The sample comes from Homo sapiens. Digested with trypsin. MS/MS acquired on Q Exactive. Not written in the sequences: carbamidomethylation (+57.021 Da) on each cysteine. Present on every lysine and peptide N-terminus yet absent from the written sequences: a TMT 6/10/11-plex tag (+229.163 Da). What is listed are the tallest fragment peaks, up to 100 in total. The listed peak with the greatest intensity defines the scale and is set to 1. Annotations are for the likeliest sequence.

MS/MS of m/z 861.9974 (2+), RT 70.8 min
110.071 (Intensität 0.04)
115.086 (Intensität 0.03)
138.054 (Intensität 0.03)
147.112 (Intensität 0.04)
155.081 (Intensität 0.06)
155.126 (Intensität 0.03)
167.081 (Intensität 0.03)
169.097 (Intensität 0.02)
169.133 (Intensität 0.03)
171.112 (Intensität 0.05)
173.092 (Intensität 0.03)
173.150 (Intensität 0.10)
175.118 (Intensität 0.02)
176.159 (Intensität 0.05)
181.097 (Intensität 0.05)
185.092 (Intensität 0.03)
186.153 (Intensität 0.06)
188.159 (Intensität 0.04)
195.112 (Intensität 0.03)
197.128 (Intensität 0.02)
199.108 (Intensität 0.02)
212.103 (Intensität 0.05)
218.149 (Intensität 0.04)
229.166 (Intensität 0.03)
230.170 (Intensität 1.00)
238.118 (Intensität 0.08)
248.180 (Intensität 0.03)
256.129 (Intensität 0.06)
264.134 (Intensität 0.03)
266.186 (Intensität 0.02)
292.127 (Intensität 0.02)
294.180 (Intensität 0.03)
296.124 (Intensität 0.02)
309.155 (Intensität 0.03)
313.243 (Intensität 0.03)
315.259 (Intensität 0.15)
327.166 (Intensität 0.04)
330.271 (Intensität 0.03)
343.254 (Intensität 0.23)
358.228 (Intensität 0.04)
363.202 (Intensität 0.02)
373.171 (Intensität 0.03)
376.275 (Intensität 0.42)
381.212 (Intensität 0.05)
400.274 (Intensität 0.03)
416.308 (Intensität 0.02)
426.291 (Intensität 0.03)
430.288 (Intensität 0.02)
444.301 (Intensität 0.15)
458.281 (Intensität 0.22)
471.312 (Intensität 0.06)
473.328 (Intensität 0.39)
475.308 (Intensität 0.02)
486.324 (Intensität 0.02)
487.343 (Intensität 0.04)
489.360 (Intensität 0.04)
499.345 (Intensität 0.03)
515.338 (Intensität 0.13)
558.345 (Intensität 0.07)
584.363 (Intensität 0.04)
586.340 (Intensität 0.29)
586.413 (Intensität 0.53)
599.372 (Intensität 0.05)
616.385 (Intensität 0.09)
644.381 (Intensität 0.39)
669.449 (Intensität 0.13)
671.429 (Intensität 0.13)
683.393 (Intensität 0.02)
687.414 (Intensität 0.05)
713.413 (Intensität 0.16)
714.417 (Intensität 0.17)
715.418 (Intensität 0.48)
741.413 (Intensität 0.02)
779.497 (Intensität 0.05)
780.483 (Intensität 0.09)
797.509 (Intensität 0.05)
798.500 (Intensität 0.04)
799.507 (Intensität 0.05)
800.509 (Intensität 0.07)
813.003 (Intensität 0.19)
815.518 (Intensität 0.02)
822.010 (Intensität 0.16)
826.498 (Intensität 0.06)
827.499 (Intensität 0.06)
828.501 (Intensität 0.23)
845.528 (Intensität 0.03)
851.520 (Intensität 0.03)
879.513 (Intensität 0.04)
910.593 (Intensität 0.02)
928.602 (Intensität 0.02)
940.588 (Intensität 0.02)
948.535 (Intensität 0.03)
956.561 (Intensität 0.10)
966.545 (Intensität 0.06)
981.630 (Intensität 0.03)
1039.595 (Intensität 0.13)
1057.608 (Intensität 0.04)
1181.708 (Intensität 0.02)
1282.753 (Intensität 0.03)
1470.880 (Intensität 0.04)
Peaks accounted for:
y1	376.275
y2	489.360
y3	586.413
b1	343.254
b2	444.301
b3	515.338
b4	644.381
b5	715.418
b6	828.501
b7	956.561
y4-H3PO4	669.449
y5-H3PO4	797.509
y6-H3PO4	910.593
y7-H3PO4	981.630
y9-H3PO4	1181.708
y10-H3PO4	1282.753
b2-H2O	426.291
b8-H3PO4	1039.595
a1	315.259
a2	416.308
a3	487.343
a4	616.385
a6	800.509
parent-H3PO4++	813.003
int(TAEA)	373.171
intact tag	230.170
Top candidate: LTAEAIQT(ph)PLK (0.99)
Modifications: phosphorylation on T8; Formula: C69[13C]8H134N15[15N]2O24P; Monoisotopic mass: 1721.9734 Da; Source protein: Borealin (CDCA8, Q53HL2); Location: 99-109; Protein's organism: Homo sapiens; Measured neutral mass: 1721.980 Da; Order taken from the database: none